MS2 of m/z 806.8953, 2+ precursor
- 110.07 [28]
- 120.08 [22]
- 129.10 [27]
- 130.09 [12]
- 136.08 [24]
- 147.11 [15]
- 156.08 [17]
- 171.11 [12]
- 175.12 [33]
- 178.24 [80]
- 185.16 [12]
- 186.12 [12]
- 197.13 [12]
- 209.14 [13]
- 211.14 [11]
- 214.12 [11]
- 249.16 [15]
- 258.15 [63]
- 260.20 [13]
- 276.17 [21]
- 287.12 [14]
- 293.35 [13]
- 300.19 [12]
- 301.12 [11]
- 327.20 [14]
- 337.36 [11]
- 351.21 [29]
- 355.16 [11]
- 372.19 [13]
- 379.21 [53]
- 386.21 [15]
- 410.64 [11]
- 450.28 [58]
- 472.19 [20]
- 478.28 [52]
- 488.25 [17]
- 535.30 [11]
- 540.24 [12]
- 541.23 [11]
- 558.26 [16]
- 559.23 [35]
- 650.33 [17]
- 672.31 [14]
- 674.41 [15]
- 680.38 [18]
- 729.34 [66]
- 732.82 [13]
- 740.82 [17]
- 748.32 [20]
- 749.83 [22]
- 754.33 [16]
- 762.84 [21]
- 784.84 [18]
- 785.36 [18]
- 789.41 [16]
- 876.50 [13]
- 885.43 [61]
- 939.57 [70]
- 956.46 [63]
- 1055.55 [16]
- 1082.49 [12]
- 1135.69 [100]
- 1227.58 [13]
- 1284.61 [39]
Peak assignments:
156.08  y1
287.12  y2
472.19  y4
559.23  y5
672.31  y6
729.34  y7
885.43  y9
956.46  y10
1227.58  y13
1284.61  y14
258.15  b3
386.21  b5
558.26  b7
541.23  y5-18
540.24  b7-18
301.12  int AGGD
327.20  int VAGV
110.07  immonium H
Interpretation: SGLAGGDVAGVGLSGQMH
ID confidence: 0.99
Modified residues: none; Elemental formula: C66H109N21O24S; Calculated mass: 1611.7675 Da; Cleavages seen: 12 of 17; From protein: Xylulose kinase (xylB, Q2RGW8); Protein's organism: Moorella thermoacetica; Observed mass: 1611.776 Da; Cleavage: one end was not made by the enzyme; Residues whose order the peaks leave open: S1-L3, G6-D7, G10-V11, G15-Q16

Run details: Sample from Moorella thermoacetica ATCC 39073. Conditions of this sample: strain: ATCC 39073. Enzyme: trypsin. Acquired on Orbitrap Fusion Lumos with HCD.